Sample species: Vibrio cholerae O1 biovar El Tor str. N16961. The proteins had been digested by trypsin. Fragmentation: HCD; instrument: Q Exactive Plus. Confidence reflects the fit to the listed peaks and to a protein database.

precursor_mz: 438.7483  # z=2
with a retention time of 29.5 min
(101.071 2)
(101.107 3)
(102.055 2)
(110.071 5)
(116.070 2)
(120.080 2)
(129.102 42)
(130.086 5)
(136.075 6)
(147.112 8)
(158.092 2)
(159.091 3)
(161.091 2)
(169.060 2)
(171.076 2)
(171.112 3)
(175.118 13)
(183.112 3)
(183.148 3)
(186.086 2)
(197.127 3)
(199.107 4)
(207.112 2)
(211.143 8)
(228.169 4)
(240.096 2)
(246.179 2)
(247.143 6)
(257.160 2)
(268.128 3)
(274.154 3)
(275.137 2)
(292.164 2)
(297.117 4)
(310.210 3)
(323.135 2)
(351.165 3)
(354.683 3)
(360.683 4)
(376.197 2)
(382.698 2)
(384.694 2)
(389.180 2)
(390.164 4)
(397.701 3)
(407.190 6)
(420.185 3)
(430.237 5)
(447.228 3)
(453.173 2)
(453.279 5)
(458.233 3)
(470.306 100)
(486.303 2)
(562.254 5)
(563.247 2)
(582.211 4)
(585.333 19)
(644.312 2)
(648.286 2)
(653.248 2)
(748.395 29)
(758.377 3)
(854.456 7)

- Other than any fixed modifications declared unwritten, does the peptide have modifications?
  No, none to report.

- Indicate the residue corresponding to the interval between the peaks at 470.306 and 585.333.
  The interval measures 115.027 and matches aspartate (D), residue mass 115.027.

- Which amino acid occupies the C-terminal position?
  R, arginine.

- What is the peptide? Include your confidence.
  KYDPVVR, probability 99%

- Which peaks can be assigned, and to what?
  {"175.118": "y1 +R", "470.306": "y4 +PVV", "585.333": "y5 +D", "748.395": "y6 +Y", "292.164": "b2 +KY", "407.190": "b3 +D", "158.092": "y1-NH3", "257.160": "y2-NH3", "453.279": "y4-NH3", "274.154": "b2-H2O", "275.137": "b2-NH3", "389.180": "b3-H2O", "390.164": "b3-NH3", "101.107": "a1", "430.237": "prec-NH3²⁺", "197.127": "internal-PV", "136.075": "immonium Y"}

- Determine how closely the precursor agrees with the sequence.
  Compared with the calculated m/z (438.7505), the error amounts to -5.1 ppm.

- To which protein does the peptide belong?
  Large ribosomal subunit protein bL33 (rpmG, Q9KVC7), residues 38 to 44.